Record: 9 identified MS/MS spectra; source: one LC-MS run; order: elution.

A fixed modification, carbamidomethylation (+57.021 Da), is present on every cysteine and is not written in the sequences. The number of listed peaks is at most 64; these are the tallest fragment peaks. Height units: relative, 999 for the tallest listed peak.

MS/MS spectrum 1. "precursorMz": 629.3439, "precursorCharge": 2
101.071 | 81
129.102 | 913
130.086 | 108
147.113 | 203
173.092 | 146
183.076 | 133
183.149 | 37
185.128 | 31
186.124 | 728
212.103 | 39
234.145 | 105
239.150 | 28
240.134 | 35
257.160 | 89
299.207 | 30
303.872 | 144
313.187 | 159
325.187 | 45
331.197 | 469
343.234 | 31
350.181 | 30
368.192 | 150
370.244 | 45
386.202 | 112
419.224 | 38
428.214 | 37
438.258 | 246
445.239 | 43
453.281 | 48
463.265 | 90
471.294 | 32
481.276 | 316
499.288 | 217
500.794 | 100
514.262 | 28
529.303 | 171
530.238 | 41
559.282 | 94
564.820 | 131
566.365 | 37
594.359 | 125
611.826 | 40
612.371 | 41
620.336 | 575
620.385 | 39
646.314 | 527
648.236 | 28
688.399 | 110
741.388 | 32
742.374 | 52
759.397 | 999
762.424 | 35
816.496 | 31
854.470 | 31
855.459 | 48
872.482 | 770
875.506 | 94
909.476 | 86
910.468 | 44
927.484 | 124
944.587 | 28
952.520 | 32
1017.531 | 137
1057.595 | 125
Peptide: EAGKILSNNPSK
How sure: 0.99
Peak labels: 759.397 y7, 129.102 y1-H2O, 872.482 y8, 186.124 int GK, 620.336 precursor-H2O(2+), 646.314 y6, 331.197 y3, 481.276 b5-H2O, 499.288 b5, 147.113 y1, 529.303 y10(2+), 313.187 y3-H2O, 368.192 b4-H2O, 173.092 a2, 183.076 b2-H2O, 564.820 y11(2+), 1057.595 y10, 594.359 b6-H2O, 927.484 b9, 386.202 b4, 130.086 y1-NH3, 234.145 y2, 500.794 y9(2+), 559.282 y5, 257.160 int AGK, 909.476 b9-H2O, 742.374 y7-NH3, 855.459 y8-NH3, 370.244 int AGKI, 910.468 b9-NH3, 445.239 y4, 612.371 b6, 212.103 int NP, 428.214 y4-NH3, 471.294 a5, 741.388 y7-H2O, 854.470 y8-H2O, 299.207 int GKI

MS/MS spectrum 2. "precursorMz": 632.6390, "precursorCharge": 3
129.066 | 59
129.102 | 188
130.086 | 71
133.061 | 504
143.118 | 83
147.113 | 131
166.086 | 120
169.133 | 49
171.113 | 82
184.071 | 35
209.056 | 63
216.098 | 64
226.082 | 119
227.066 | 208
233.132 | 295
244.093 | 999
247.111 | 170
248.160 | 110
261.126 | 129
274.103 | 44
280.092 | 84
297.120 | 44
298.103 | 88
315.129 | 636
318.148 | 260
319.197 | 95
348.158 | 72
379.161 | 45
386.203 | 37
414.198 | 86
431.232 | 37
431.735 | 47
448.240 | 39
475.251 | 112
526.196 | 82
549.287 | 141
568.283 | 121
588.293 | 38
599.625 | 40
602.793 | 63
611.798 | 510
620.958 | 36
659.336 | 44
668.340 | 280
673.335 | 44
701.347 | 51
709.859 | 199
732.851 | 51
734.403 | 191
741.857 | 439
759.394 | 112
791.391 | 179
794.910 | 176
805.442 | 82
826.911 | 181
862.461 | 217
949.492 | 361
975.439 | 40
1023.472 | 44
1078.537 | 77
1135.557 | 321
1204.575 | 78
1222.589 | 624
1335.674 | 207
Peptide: DQAVM[Oxidation]ISGESGAGKTEATK
How sure: 0.99
Peak labels: 244.093 b2, 315.129 b3, 1222.589 y13, 611.798 y13(2+), 741.857 y15(2+), 949.492 y10, 1135.557 y12, 233.132 int M[Oxidation]I-CO, 668.340 y14(2+), 318.148 int AVM[Oxidation], 862.461 y9, 227.066 b2-NH3, 1335.674 y14, 709.859 y15-CH4SO(2+), 734.403 y7, 129.102 y1-H2O, 826.911 y17(2+), 791.391 y16(2+), 794.910 y17-CH4SO(2+), 247.111 int VM[Oxidation], 549.287 y5, 147.113 y1, 261.126 int M[Oxidation]I, 568.283 y12(2+), 226.082 b2-H2O, 759.394 y16-CH4SO(2+), 475.251 y10(2+), 248.160 y2, 319.197 y3, 298.103 b3-NH3, 414.198 b4, 143.118 int AV-CO, 805.442 y8, 171.113 int AV, 1204.575 y13-H2O, 1078.537 y11, 348.158 int M[Oxidation]IS, 130.086 y1-NH3, 216.098 a2, 602.793 y13-H2O(2+), 129.066 int GA, 732.851 y15-H2O(2+), 431.735 y9(2+), 297.120 b3-H2O, 659.336 y14-H2O(2+), 274.103 int SGE, 448.240 y4, 386.203 a4, 431.232 int AVM[Oxidation]I

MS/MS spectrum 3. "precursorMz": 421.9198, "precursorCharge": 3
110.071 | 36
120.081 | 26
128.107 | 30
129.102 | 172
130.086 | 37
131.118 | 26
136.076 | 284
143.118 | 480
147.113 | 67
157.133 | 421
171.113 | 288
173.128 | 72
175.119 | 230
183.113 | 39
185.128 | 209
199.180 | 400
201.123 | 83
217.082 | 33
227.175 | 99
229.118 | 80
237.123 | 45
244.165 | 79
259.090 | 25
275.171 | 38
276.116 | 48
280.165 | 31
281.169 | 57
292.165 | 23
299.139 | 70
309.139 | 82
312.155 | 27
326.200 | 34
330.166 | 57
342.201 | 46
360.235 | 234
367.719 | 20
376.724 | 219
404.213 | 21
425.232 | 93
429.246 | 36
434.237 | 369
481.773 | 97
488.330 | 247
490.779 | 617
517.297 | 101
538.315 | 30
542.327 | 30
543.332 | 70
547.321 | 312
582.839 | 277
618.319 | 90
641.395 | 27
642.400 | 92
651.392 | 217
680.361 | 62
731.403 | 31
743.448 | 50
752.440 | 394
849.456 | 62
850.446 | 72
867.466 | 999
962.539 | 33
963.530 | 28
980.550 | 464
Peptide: VAIIDTYKGKR
How sure: 0.99
Peak labels: 867.466 y7, 490.779 y8(2+), 143.118 a2, 980.550 y8, 157.133 int AI-CO, 199.180 int II-CO, 752.440 y6, 434.237 y7(2+), 547.321 y9(2+), 171.113 b2, 136.076 Y immonium, 582.839 y10(2+), 488.330 y4, 360.235 y3, 175.119 y1, 376.724 y6(2+), 651.392 y5, 185.128 int AI, 227.175 int II, 481.773 y8-H2O(2+), 425.232 y7-H2O(2+), 201.123 int ID-CO, 229.118 int ID, 850.446 y7-NH3, 849.456 y7-H2O, 330.166 int IDT, 342.201 int IID, 326.200 y5(2+), 962.539 y8-H2O, 217.082 int DT, 538.315 y9-H2O(2+), 963.530 y8-NH3, 312.155 int IDT-H2O, 292.165 int YK, 367.719 y6-H2O(2+)

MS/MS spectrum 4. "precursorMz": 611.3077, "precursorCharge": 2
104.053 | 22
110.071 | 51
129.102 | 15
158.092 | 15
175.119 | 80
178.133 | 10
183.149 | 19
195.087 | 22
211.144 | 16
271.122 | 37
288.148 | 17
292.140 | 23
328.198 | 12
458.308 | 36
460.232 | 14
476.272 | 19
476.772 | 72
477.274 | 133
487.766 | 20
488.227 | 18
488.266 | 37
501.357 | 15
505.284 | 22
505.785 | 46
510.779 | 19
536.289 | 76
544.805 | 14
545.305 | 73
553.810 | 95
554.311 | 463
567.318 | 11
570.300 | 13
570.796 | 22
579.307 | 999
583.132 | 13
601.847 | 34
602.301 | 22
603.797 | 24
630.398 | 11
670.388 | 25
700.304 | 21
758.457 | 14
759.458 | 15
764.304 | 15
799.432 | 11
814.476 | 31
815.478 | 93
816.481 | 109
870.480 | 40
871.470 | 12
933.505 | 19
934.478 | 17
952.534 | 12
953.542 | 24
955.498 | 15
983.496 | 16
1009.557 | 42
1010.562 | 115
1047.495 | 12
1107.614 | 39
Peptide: MRAEM[Oxidation]ELGLR
How sure: 0.90
Peak labels: 579.307 precursor-CH4SO(2+), 175.119 y1, 271.122 b2-NH3, 458.308 y4, 670.388 y6-CH4SO, 104.053 M immonium, 602.301 precursor-H2O(2+), 700.304 b6-CH4SO, 488.227 b4, 288.148 b2, 983.496 b9-CH4SO, 158.092 y1-NH3, 764.304 b6, 460.232 a4, 328.198 y3-NH3, 1047.495 b9, 799.432 y7-CH4SO

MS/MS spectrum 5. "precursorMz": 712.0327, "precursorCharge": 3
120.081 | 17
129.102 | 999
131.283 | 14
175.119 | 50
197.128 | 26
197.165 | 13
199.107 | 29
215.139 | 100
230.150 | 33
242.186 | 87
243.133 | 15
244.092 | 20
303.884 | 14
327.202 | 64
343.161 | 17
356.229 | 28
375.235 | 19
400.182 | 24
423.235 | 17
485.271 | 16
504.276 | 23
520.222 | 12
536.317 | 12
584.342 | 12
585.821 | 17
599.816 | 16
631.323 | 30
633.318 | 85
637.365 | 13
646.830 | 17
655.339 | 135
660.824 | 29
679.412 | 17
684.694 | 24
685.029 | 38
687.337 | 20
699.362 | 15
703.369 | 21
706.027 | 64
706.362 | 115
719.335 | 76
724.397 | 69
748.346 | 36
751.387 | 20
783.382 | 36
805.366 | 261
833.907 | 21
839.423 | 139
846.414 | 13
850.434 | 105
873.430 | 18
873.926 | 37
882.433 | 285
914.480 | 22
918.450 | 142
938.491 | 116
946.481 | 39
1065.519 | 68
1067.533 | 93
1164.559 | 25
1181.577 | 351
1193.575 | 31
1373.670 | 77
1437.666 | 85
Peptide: ELKPTKPM[Oxidation]QFLGDEETVR
How sure: 0.99
Peak labels: 882.433 y15(2+), 805.366 y7, 918.450 y8, 706.362 precursor-NH3(3+), 850.434 y15-CH4SO(2+), 215.139 a2, 633.318 y5, 1437.666 y12, 1373.670 y12-CH4SO, 719.335 y12(2+), 1065.519 y9, 327.202 int KPT, 706.027 precursor-H2O(3+), 175.119 y1, 946.481 y16(2+), 873.926 y15-NH3(2+), 748.346 y6, 783.382 y13(2+), 1193.575 y10, 631.323 y16(3+), 504.276 y4, 914.480 y16-CH4SO(2+), 833.907 y14(2+), 687.337 y12-CH4SO(2+), 751.387 b13(2+), 375.235 y3, 873.430 y15-H2O(2+), 679.412 b6-H2O, 120.081 F immonium, 599.816 b10-H2O(2+), 243.133 b2, 520.222 int PM[Oxidation]QF
Looks chimeric with: IKNEVDSTLTFR [z=2] - 242.186 b2, 356.229 b3, 423.235 y3, 485.271 b4, 536.317 y4, 584.342 b5, 637.365 y5, 699.362 b6, 724.397 y6, 839.423 y7, 938.491 y8, 1067.533 y9, 1181.577 y10

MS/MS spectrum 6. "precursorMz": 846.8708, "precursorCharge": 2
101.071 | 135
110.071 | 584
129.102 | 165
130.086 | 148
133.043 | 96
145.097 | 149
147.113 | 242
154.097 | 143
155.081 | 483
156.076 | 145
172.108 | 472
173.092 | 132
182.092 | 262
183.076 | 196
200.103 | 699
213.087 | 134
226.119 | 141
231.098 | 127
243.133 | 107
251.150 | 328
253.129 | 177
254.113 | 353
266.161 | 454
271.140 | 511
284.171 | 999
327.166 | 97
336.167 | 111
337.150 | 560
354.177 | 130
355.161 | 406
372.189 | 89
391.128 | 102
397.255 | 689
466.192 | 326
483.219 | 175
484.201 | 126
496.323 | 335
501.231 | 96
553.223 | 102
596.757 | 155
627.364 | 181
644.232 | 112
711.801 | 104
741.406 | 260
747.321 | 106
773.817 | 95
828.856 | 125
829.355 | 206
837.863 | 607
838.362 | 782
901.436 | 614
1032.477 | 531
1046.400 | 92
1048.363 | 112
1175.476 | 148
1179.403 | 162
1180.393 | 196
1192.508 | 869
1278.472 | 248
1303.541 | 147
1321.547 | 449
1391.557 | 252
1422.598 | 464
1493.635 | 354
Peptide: QAATECMCNMVLHK
How sure: 0.99
Peak labels: 284.171 y2, 1192.508 y9, 838.362 precursor-NH3(2+), 200.103 b2, 397.255 y3, 901.436 y7, 837.863 precursor-H2O(2+), 110.071 H immonium, 1032.477 y8, 271.140 b3, 155.081 int AT-H2O, 172.108 a2, 1422.598 y11, 266.161 y2-H2O, 1321.547 y10, 355.161 b4-NH3, 1493.635 y12, 254.113 b3-NH3, 496.323 y4, 251.150 int LH, 182.092 b2-H2O, 741.406 y6, 1391.557 b12-H2O, 1278.472 b11-H2O, 147.113 y1, 183.076 b2-NH3, 1180.393 b10-NH3, 627.364 y5, 253.129 b3-H2O, 483.219 b5-H2O, 129.102 y1-H2O, 1179.403 b10-H2O, 596.757 y9(2+), 145.097 int AT-CO, 1175.476 y9-NH3, 130.086 y1-NH3, 1303.541 y10-H2O, 101.071 a1, 213.087 int TE-H2O, 173.092 int AT, 354.177 b4-H2O, 231.098 int TE, 484.201 b5-NH3, 644.232 b6-NH3, 1048.363 b9-H2O, 747.321 y12(2+), 711.801 y11(2+), 391.128 int TEC, 501.231 b5, 133.043 C(cam) immonium, 773.817 b13(2+), 372.189 b4

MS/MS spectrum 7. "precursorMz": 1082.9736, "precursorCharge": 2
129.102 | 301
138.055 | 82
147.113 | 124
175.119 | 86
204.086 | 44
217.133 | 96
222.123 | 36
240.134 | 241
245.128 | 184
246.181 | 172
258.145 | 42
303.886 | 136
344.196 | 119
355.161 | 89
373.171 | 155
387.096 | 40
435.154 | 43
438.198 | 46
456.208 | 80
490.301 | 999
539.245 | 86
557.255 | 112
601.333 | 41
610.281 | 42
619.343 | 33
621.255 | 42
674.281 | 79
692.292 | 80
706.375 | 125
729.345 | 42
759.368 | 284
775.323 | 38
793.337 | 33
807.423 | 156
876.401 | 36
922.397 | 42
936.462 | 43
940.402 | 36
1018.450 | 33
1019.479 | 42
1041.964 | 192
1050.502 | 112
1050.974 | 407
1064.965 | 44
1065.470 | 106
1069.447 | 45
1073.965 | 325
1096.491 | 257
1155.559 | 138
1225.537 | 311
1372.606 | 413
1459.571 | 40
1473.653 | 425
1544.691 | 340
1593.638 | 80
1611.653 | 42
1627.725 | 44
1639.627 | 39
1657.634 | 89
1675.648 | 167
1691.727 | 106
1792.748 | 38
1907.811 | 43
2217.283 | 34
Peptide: EKDTM[Oxidation]ATFECETSEPFVK
How sure: 0.99
Peak labels: 490.301 y4, 1473.653 y12, 1372.606 y11, 1050.974 precursor-CH4SO(2+), 1544.691 y13, 1073.965 precursor-H2O(2+), 1225.537 y10, 129.102 y1-H2O, 1096.491 y9, 240.134 b2-H2O, 245.128 int PF, 246.181 y2, 1675.648 b14, 807.423 y7, 373.171 b3, 706.375 y6, 147.113 y1, 344.196 int PFV, 557.255 b5-CH4SO, 1691.727 y14, 217.133 int PF-CO, 355.161 b3-H2O, 1657.634 b14-H2O, 456.208 b4-H2O, 692.292 b6, 674.281 b6-H2O, 1069.447 b9, 1627.725 y14-CH4SO, 936.462 y8, 435.154 int DTM[Oxidation]A, 1907.811 y16, 922.397 b8-H2O, 258.145 b2, 621.255 b5, 729.345 b7-CH4SO, 1611.653 b14-CH4SO, 601.333 y5-H2O, 1459.571 b12, 775.323 b7-H2O, 940.402 b8, 619.343 y5, 1018.450 y17(2+), 793.337 b7

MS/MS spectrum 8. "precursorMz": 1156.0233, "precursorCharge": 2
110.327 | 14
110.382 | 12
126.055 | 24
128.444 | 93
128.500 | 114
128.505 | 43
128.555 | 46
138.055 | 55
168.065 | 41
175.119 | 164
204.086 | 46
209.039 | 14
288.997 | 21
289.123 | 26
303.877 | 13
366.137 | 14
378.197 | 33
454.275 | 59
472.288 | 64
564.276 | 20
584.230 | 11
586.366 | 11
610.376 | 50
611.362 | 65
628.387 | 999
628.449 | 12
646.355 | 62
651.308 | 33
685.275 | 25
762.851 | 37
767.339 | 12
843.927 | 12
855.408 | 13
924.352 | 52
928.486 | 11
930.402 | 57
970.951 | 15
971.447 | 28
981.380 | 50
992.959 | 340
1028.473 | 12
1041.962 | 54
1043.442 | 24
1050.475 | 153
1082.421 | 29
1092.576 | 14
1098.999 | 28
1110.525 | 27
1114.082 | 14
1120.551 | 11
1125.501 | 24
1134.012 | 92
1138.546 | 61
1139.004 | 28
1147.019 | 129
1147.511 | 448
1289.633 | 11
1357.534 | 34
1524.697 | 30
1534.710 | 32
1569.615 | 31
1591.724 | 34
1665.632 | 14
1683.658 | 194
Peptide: NPDSSTTGPWCYTTDPTVRR
How sure: 0.90
Peak labels: 628.387 y5, 1147.511 precursor-NH3(2+), 992.959 y17(2+), 1683.658 b15, 175.119 y1, 1050.475 y18(2+), 1147.019 precursor-H2O(2+), 611.362 y5-NH3, 454.275 int PTVR, 1041.962 y18-NH3(2+), 610.376 y5-H2O, 1591.724 y13-NH3, 1534.710 y12-NH3, 1098.999 y19(2+), 685.275 b7-H2O, 1043.442 b10, 855.408 y14(2+), 584.230 b6-H2O, 928.486 y8-NH3

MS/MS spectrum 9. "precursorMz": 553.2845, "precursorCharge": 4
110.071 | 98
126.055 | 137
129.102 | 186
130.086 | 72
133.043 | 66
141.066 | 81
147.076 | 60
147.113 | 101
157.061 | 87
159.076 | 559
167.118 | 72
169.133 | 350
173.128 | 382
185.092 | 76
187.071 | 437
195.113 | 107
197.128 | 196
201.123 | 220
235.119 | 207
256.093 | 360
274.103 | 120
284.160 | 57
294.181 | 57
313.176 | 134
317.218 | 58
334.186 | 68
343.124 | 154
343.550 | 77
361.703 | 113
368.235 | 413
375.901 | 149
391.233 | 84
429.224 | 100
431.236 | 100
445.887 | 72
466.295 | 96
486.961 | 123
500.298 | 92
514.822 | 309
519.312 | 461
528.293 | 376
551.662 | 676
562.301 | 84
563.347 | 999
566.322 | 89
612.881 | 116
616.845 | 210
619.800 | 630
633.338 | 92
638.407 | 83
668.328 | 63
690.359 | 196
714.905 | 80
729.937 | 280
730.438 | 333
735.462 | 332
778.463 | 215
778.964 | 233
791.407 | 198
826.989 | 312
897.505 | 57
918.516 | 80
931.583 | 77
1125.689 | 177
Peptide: TVLTGTKDTVCSGVTGAMNVAK
How sure: 0.90
Peak labels: 173.128 a2, 201.123 b2, 791.407 y8, 690.359 y7, 129.102 y1-H2O, 147.113 y1, 633.338 y6, 562.301 y5, 130.086 y1-NH3, 133.043 C(cam) immonium, 317.218 y3
Looks chimeric with: DASSPVPPPHVPPPVPPLRPR [z=4] - 187.071 b2, 274.103 b3, 638.407 y5, 735.462 y6, 931.583 y8, 1125.689 y10

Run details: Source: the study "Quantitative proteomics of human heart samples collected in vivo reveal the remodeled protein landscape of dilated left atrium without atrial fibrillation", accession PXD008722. Sample origin: Homo sapiens. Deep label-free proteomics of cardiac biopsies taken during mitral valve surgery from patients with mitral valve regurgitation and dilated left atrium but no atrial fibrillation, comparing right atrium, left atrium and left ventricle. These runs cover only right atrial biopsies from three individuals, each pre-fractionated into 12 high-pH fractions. The peptides come from proteins digested with trypsin. Measured on Q Exactive (HCD).